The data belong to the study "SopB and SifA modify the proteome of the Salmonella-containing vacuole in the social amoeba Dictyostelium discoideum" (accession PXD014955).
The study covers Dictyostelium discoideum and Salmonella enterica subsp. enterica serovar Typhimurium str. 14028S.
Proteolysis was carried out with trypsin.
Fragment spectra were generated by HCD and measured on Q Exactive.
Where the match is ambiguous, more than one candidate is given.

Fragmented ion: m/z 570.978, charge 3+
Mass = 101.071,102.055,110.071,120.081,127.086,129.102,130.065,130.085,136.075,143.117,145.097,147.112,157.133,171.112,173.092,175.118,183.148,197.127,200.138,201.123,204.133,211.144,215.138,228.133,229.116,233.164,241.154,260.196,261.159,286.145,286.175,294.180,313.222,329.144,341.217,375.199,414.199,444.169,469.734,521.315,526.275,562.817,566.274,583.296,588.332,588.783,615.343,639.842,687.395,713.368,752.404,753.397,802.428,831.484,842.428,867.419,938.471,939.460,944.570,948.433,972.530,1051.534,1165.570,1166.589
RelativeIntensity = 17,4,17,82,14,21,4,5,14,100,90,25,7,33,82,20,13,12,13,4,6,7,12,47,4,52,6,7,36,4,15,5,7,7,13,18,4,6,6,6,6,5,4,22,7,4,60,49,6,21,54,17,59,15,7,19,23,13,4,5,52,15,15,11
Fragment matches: 102.055 is imm E | 110.071 is imm H | 120.081 is imm F | 145.097 is a2 | 173.092 is b2 | 175.118 is y1 | 197.127 is TI-H2O internal | 200.138 is LN-CO internal | 215.138 is TI internal | 228.133 is LN internal | 233.164 is LF-CO internal | 261.159 is LF internal | 286.175 is b3 | 341.217 is LNL internal | 375.199 is FLN internal | 414.199 is NLAD internal | 469.734 is y8++ | 526.275 is y9++ | 583.296 is y10++ | 615.343 is y5 | 639.842 is y11++ | 713.368 is y12++ | 752.404 is y6 | 867.419 is y7 | 938.471 is y8 | 1051.534 is y9
Top hit: TALFLNLADHPTIER (confident)
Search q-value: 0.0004; Organism: Dictyostelium discoideum; Precursor neutral mass: 1709.912 Da; Residues whose order the peaks leave open: T1-A2, P11-E14